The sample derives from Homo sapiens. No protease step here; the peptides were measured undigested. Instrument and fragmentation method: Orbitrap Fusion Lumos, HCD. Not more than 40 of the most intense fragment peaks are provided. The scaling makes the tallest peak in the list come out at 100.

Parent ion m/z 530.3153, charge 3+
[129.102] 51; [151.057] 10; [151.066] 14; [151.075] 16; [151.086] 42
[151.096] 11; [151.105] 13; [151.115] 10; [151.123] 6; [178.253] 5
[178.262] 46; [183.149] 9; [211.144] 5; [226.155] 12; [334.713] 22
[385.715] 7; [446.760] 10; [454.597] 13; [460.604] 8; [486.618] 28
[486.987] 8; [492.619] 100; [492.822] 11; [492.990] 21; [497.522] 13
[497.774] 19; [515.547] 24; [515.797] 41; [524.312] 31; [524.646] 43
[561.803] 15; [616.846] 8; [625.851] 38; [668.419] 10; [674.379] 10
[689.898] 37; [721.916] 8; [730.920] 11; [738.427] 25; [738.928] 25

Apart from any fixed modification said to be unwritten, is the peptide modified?
No modification to report.

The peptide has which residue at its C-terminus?
Lysine, symbol K.

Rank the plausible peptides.
LPKKTESHHKAKGK
Assignment confidence: 99%
Competing matches: none close

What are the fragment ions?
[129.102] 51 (y1-H2O); [151.057] 10 (?); [151.066] 14 (?); [151.075] 16 (?); [151.086] 42 (?)
[151.096] 11 (?); [151.105] 13 (?); [151.115] 10 (?); [151.123] 6 (?); [178.253] 5 (?)
[178.262] 46 (?); [183.149] 9 (a2); [211.144] 5 (b2); [226.155] 12 (?); [334.713] 22 (y6(2+))
[385.715] 7 (?); [446.760] 10 (y8(2+)); [454.597] 13 (?); [460.604] 8 (?); [486.618] 28 (?)
[486.987] 8 (?); [492.619] 100 (y13(3+)); [492.822] 11 (?); [492.990] 21 (?); [497.522] 13 (?)
[497.774] 19 (?); [515.547] 24 (?); [515.797] 41 (?); [524.312] 31 (prec-H2O(3+)); [524.646] 43 (prec-H2O(3+) iso1)
[561.803] 15 (y10(2+)); [616.846] 8 (y11-H2O(2+)); [625.851] 38 (y11(2+)); [668.419] 10 (y6); [674.379] 10 (?)
[689.898] 37 (y12(2+)); [721.916] 8 (b13(2+)); [730.920] 11 (?); [738.427] 25 (y13(2+)); [738.928] 25 (y13(2+) iso1)